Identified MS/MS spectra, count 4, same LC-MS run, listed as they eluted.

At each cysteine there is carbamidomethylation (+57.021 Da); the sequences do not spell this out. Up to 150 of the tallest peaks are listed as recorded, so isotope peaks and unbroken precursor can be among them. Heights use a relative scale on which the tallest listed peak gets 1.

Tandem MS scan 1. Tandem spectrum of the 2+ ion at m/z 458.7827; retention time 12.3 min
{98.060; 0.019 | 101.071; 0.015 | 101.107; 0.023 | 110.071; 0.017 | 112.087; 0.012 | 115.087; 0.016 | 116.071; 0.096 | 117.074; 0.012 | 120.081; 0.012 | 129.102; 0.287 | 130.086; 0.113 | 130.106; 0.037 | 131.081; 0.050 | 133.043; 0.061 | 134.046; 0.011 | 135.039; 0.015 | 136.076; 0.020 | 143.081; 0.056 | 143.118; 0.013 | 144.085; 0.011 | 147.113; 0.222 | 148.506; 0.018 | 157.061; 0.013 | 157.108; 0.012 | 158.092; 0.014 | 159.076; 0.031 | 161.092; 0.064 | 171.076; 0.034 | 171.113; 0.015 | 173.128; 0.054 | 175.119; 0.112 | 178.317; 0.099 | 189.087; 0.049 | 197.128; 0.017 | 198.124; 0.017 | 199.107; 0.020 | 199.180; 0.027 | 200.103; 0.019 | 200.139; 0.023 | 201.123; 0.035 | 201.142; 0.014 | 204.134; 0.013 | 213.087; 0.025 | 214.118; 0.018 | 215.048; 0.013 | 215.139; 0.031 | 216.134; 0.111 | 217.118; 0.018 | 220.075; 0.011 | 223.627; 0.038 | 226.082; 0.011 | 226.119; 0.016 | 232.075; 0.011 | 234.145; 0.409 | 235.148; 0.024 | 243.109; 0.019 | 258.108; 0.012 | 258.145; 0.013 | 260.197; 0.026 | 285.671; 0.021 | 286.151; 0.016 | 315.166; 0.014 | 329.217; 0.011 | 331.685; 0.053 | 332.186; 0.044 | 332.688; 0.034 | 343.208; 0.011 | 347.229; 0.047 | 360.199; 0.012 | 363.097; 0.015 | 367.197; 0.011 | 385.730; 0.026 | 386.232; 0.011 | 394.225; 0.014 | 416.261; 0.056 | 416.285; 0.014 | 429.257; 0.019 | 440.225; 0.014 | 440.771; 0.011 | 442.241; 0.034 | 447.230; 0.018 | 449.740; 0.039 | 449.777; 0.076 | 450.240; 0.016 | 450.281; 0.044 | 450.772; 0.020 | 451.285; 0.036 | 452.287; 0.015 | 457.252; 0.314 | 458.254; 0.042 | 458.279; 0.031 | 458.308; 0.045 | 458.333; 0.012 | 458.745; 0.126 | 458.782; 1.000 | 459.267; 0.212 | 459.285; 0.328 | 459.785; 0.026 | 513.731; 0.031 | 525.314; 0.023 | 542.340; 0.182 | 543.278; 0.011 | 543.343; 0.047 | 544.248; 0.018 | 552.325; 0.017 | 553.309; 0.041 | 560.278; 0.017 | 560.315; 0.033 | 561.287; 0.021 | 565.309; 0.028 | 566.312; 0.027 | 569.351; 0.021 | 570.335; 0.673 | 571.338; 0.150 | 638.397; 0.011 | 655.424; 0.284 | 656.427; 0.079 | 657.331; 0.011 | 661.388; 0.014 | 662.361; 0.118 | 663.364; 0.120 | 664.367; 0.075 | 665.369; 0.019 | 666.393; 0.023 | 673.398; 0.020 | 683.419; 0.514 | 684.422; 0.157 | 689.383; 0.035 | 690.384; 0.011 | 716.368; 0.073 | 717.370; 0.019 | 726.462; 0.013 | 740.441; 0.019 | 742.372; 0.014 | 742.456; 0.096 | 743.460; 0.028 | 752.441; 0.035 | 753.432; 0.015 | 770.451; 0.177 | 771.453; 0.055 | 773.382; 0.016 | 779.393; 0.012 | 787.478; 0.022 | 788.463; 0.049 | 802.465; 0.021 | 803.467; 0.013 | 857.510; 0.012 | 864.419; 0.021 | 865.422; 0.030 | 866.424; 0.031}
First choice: RVSNLLSK
Probability correct: 98%
PTMs: none
Marked peaks: 458.782 p++, 570.335 b5, 683.419 b6, 234.145 y2, 459.285 p++ isotope, 129.102 y1-H2O, 655.424 a6, 147.113 y1, 542.340 a5, 770.451 b7, 684.422 b6 isotope, 571.338 b5 isotope, 130.086 y1-NH3, 216.134 y2-H2O, 742.456 a7, 656.427 a6 isotope, 449.777 p-H2O++, 771.453 b7 isotope, 173.128 LS-CO internal, 347.229 y3, 543.343 a5 isotope, 553.309 b5-NH3, 130.106 y1-H2O isotope, 201.123 LS internal, 752.441 b7-H2O, 743.460 a7 isotope, 459.785 p++ 2nd isotope, 385.730 b7++, 235.148 y2 isotope, 666.393 b6-NH3, 101.107 K immonium, 285.671 b5++, 217.118 y2-NH3, 552.325 b5-H2O, 753.432 b7-NH3, 661.388 y6, 315.166 SNL internal, 440.225 b4-NH3, 112.087 R-NH3 immonium, 343.208 b3, 386.232 b7++ isotope, 329.217 y3-H2O
Likely co-fragmented peptide: STSACSDPDFKR, charge 3, m/z 457.54; its peaks: 175.119 y1, 189.087 b2, 450.281 y3, 565.309 y4, 662.361 y5, 864.419 y7

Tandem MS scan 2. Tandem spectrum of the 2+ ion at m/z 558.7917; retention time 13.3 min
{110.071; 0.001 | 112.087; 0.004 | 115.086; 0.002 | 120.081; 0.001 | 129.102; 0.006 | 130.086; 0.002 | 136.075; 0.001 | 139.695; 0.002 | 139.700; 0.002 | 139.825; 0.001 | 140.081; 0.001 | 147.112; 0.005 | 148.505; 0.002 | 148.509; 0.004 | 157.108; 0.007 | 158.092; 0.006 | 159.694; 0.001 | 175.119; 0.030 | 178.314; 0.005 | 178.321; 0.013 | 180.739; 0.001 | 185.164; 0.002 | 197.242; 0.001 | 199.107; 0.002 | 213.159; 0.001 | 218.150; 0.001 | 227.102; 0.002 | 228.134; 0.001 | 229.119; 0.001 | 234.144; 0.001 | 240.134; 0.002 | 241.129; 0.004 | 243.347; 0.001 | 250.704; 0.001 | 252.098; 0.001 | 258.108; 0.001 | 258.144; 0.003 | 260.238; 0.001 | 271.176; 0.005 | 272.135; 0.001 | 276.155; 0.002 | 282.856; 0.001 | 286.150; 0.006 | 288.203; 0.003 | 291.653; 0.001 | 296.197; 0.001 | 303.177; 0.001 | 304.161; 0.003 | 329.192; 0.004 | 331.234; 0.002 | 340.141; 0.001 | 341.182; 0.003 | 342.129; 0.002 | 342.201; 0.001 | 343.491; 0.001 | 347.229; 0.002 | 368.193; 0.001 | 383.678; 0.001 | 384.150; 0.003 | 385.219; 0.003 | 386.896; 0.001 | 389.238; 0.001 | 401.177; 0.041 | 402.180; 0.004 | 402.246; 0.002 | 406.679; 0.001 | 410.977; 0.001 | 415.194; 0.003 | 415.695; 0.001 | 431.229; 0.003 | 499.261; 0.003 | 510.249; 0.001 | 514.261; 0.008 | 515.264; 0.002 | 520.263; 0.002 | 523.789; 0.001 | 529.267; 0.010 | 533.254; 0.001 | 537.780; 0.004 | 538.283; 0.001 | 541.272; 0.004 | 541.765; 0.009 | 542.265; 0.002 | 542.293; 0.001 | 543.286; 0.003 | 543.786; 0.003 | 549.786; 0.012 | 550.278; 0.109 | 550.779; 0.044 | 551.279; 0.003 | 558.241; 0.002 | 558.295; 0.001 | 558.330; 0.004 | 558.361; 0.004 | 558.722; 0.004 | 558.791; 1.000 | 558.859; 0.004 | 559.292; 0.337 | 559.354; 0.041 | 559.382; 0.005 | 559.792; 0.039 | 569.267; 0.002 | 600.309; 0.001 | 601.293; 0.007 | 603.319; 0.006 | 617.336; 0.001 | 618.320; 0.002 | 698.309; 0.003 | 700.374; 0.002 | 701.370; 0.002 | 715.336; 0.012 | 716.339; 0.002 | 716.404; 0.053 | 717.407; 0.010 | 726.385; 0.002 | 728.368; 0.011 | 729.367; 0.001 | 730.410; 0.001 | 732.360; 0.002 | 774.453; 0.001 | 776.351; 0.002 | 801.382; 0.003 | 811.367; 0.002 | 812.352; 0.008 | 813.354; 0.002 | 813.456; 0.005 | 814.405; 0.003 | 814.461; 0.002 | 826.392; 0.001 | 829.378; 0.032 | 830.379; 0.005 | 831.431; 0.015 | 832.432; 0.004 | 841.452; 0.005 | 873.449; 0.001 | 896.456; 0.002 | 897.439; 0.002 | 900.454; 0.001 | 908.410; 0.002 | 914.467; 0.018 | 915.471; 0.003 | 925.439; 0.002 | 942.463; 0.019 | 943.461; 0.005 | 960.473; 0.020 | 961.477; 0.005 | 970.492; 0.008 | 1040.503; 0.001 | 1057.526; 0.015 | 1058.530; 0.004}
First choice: REDLSNNLR
Probability correct: 95%
Lower-ranked matches: REDVTNNLR [5%]
PTMs: none
Marked peaks for the first candidate: 558.791 p++, 559.292 p++ isotope, 550.278 p-NH3++, 716.404 y6, 550.779 p-NH3++ isotope, 401.177 b3, 559.792 p++ 2nd isotope, 829.378 b7, 175.119 y1, 960.473 y8, 942.463 b8, 914.467 a8, 831.431 y7, 715.336 b6, 549.786 p-H2O++, 717.407 y6 isotope, 812.352 b7-NH3, 514.261 b4, 601.293 b5, 157.108 y1-H2O, 158.092 y1-NH3, 603.319 y5, 286.150 b2, 830.379 b7 isotope, 961.477 y8 isotope, 943.461 b8 isotope, 271.176 y2-NH3, 402.180 b3 isotope, 112.087 R-NH3 immonium, 832.432 y7 isotope, 551.279 p-NH3++ 2nd isotope, 415.194 b7++, 915.471 a8 isotope, 385.219 y3-NH3, 288.203 y2, 698.309 b6-NH3, 499.261 y4-NH3, 384.150 b3-NH3, 801.382 a7, 814.405 y7-NH3, 402.246 y3, 925.439 b8-NH3, 515.264 b4 isotope, 716.339 b6 isotope, 813.354 b7-NH3 isotope, 811.367 b7-H2O, 228.134 NL internal, 415.695 b7++ isotope, 406.679 b7-NH3++, 229.119 DL internal

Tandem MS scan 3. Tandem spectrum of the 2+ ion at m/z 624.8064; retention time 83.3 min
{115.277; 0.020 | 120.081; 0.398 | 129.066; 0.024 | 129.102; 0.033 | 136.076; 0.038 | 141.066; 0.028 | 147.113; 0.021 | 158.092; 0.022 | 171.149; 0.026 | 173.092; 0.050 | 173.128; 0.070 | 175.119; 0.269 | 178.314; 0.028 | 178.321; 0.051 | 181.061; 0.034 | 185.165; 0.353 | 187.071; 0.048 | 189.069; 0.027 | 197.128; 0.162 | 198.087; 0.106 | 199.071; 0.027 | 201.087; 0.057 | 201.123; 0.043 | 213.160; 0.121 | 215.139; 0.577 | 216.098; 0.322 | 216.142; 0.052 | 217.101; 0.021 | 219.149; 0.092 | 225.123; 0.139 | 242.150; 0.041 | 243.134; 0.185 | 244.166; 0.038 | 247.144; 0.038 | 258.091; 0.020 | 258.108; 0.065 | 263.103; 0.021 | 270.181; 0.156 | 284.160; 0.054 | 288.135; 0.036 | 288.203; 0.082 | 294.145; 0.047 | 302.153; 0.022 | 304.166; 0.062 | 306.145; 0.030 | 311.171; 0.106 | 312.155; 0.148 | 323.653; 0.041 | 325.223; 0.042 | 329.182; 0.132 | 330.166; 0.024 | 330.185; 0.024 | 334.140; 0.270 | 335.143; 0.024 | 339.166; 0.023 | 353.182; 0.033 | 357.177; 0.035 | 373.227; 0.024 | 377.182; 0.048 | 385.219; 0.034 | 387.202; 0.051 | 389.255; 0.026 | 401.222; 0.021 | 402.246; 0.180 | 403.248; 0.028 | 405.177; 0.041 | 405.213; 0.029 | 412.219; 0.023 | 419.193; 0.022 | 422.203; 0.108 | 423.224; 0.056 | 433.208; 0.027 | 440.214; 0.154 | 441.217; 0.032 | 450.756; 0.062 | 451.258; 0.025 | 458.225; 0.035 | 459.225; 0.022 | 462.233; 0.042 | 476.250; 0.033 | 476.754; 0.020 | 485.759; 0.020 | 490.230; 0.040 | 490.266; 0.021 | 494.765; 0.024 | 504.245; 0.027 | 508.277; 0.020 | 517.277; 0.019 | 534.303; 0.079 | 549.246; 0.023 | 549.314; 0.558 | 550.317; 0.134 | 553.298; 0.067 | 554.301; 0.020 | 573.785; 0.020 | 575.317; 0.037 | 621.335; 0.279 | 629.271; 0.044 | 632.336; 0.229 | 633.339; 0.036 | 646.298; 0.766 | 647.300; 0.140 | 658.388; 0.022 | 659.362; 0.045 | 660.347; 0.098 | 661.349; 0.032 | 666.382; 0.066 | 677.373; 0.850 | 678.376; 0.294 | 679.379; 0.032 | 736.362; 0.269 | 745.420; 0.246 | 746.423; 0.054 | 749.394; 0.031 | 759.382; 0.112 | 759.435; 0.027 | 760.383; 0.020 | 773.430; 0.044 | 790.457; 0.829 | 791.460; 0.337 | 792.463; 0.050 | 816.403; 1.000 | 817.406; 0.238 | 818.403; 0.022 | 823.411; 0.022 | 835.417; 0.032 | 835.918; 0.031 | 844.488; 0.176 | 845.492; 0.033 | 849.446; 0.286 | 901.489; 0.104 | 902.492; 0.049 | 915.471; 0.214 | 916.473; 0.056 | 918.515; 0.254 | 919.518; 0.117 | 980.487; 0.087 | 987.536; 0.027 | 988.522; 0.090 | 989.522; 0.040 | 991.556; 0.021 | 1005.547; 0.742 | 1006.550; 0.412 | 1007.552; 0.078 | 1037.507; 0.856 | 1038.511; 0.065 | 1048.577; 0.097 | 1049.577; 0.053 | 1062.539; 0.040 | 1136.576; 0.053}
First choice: ADFVGLPCVDR
Probability correct: 99%
PTMs: only the fixed ones
Marked peaks: 816.403 y7, 646.298 y5, 120.081 F immonium, 334.140 b3, 175.119 y1, 817.406 y7 isotope, 915.471 y8, 270.181 VGL internal, 647.300 y5 isotope, 759.382 y6, 304.166 FVG internal, 916.473 y8 isotope, 187.071 b2, 629.271 y5-NH3, 462.233 a5, 323.653 y5++, 490.230 b5, 1062.539 y9, 306.145 a3, 405.213 a4, 433.208 b4, 335.143 b3 isotope, 549.246 y4, 419.193 DFVG internal, 818.403 y7 2nd isotope, 158.092 y1-NH3, 760.383 y6 isotope
Likely co-fragmented peptide: ELSQLQFNIR, charge 2, m/z 624.34; its peaks: 243.134 b2, 288.203 y2, 330.166 b3, 402.246 y3, 458.225 b4, 549.314 y4, 677.373 y5, 790.457 y6, 918.515 y7, 1005.547 y8

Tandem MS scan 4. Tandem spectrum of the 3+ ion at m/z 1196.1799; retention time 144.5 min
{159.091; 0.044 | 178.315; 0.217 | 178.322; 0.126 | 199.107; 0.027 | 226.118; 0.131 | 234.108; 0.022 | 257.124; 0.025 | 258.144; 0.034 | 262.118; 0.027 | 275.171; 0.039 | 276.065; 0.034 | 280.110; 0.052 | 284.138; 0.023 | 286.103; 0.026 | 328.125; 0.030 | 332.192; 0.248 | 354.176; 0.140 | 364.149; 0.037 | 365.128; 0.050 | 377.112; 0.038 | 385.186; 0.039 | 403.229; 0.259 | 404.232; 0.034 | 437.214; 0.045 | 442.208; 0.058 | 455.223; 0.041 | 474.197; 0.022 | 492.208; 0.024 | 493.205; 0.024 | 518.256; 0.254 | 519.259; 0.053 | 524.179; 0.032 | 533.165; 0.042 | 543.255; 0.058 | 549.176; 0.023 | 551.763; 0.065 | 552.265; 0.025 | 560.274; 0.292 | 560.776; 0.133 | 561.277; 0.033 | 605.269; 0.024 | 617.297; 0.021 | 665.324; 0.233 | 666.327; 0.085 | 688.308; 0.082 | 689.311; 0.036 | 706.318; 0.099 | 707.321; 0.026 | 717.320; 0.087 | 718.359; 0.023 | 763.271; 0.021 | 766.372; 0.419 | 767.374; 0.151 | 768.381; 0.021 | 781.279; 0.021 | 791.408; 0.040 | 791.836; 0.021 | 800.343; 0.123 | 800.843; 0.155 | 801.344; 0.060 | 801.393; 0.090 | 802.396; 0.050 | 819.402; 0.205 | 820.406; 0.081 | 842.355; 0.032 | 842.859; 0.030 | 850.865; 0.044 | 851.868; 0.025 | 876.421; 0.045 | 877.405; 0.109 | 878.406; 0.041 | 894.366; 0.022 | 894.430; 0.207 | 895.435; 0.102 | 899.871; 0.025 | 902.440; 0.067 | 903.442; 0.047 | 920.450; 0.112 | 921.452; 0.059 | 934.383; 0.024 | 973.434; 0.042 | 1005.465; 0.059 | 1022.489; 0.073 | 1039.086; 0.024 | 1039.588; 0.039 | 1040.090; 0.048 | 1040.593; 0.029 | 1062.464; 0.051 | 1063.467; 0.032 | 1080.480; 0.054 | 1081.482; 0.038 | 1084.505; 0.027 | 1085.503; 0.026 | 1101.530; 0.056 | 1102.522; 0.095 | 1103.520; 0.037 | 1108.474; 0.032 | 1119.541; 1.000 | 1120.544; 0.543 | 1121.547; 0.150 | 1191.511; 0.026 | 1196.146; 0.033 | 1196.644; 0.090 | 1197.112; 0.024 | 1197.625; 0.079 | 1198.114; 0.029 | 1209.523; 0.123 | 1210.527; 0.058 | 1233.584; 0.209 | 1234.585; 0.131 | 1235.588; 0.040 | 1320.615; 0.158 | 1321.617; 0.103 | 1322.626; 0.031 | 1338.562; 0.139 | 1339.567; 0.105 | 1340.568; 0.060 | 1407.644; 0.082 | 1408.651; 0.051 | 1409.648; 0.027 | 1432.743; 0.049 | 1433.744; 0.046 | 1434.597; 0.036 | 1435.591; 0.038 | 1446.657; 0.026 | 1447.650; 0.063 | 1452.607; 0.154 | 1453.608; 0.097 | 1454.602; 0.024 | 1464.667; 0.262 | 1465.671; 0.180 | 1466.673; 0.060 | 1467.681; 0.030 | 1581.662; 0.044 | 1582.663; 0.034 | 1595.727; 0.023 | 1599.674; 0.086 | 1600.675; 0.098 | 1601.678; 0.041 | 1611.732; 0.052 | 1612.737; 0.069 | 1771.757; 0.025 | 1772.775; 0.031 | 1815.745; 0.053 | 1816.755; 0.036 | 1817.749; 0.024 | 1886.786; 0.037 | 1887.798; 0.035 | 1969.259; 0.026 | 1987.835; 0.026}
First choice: TPWGTYLTCEENFTDCFGSSNPQQTFDAGQK
Probability correct: 98%
PTMs: only the fixed ones
Marked peaks: 1119.541 y10, 1120.544 y10 isotope, 766.372 y7, 560.274 y10++, 1464.667 y14, 403.229 y4, 518.256 y5, 332.192 y3, 665.324 y6, 1233.584 y11, 894.430 y8, 819.402 b7, 1465.671 y14 isotope, 1320.615 y12, 1452.607 b12, 767.374 y7 isotope, 1121.547 y10 2nd isotope, 354.176 PQQ internal, 1338.562 b11, 560.776 y10++ isotope, 1234.585 y11 isotope, 226.118 PQ internal, 1209.523 b10, 920.450 b8, 877.405 y8-NH3, 1339.567 b11 isotope, 1321.617 y12 isotope, 895.435 y8 isotope, 706.318 b6, 1600.675 b13 isotope, 1453.608 b12 isotope, 1102.522 y10-NH3, 801.393 b7-H2O, 717.320 PQQTFD internal, 1599.674 b13, 666.327 y6 isotope, 688.308 b6-H2O, 1407.644 y13, 820.406 b7 isotope, 1022.489 y9, 1612.737 y15 isotope, 902.440 b8-H2O, 551.763 y10-NH3++, 1447.650 y14-NH3, 1466.673 y14 2nd isotope, 1340.568 b11 2nd isotope, 1005.465 y9-NH3, 921.452 b8 isotope, 442.208 b4, 543.255 b5, 1210.527 b10 isotope, 1101.530 y10-H2O, 1080.480 b9, 519.259 y5 isotope, 1815.745 b15, 1611.732 y15, 1408.651 y13 isotope, 1062.464 b9-H2O, 365.128 CFG internal, 802.396 b7-H2O isotope, 903.442 b8-H2O isotope, 876.421 y8-H2O, 1581.662 b13-H2O, 159.091 W immonium, 533.165 CEEN internal, 1601.678 b13 2nd isotope, 455.223 PQQT internal, 878.406 y8-NH3 isotope, 1235.588 y11 2nd isotope, 791.408 a7, 275.171 y2, 385.186 b3, 377.112 TDC internal, 1081.482 b9 isotope, 1435.591 b12-NH3, 1103.520 y10-NH3 isotope, 364.149 FTD internal, 1886.786 y17, 1816.755 b15 isotope, 689.311 b6-H2O isotope, 1434.597 b12-H2O, 1887.798 y17 isotope, 258.144 y2-NH3, 276.065 DC internal, 404.232 y4 isotope, 1582.663 b13-H2O isotope, 561.277 y10++ 2nd isotope, 524.179 FTDC internal, 1063.467 b9-H2O isotope, 1772.775 y16 isotope, 1322.626 y12 2nd isotope, 1467.681 y14 3rd isotope, 199.107 b2, 262.118 NF internal, 1409.648 y13 2nd isotope, 1446.657 y14-H2O, 1987.835 y18, 707.321 b6 isotope, 1191.511 b10-H2O, 552.265 y10-NH3++ isotope, 257.124 QQ internal, 1771.757 y16, 1817.749 b15 2nd isotope, 605.269 PWGTY internal, 1454.602 b12 2nd isotope, 492.208 ENFT internal, 284.138 PW internal, 718.359 PWGTYL internal, 617.297 y11++, 768.381 y7 2nd isotope

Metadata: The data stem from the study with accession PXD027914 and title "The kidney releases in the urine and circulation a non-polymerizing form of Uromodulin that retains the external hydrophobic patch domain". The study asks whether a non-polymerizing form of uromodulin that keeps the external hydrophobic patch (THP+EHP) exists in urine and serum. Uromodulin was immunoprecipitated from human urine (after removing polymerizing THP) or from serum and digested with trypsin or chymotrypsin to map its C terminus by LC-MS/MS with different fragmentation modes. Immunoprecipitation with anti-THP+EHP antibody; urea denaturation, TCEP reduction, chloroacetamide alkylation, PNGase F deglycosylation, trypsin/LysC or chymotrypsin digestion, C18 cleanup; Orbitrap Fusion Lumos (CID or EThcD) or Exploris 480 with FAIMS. The sample: organism: Homo sapiens; method: Orbitrap Fusion Lumos, trypsin digest, EThcD. The proteins had been digested by trypsin. MS2 fragmentation method: HCD.